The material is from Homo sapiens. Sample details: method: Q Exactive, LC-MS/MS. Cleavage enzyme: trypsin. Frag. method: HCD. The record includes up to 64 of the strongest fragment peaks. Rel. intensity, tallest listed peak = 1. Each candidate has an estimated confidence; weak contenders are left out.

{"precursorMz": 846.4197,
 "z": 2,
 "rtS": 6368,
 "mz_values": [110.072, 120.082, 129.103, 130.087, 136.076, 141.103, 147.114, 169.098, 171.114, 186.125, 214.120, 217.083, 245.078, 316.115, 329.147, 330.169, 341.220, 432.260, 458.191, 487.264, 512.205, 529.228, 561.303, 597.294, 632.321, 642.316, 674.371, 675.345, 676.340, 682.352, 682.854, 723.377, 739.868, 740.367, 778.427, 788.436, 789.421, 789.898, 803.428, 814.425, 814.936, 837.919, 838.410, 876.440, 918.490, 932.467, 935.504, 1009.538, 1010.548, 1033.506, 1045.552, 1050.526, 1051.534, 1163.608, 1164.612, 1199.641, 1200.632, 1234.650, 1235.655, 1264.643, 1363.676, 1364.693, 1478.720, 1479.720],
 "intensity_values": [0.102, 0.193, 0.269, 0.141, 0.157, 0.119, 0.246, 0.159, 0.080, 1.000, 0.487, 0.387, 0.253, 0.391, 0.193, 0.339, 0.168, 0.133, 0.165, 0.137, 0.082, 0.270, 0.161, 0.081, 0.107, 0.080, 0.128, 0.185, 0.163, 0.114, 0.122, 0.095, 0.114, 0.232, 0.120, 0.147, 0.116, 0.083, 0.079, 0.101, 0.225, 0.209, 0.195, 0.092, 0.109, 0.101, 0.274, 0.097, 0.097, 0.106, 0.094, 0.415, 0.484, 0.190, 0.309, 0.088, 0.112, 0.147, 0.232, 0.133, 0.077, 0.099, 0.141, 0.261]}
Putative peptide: NVDEAIN[Deamidated]FINEREK
P(correct): 0.98
Other possibilities: none
Molecular formula: C72H114N20O27
Calculated monoisotopic mass: 1690.8162 Da
Precursor mass error: +5.1 ppm
Intensity explained: 60%
Bonds covered: 11 of 13
Source protein: Aldehyde dehydrogenase family 3 member A2 (ALDH3A2, P51648)
Residues whose order the peaks leave open: N1-V2, R12-E13
Peak labels: a2 = 186.125; b2 = 214.120; y8 M+1 = 1051.534; y8 = 1050.526; int. DEA = 316.115; int. DE-CO = 217.083; y7 = 935.504; b5 = 529.228; y1-H2O = 129.103; int. DE = 245.078; y1 = 147.114; p-NH3++ = 837.919; b3 = 329.147; imm. F = 120.082; y9 = 1163.608; y5 = 675.345; b4 = 458.191; y4 = 561.303; y6 = 788.436; y10 = 1234.650; y1-NH3 = 130.087; y12 = 1478.720; y3 = 432.260; y11++ M+1 = 682.854; y11++ = 682.352; y12++ = 739.868; y8-NH3 = 1033.506; b5-NH3 = 512.205; b6 = 642.316; y11 = 1363.676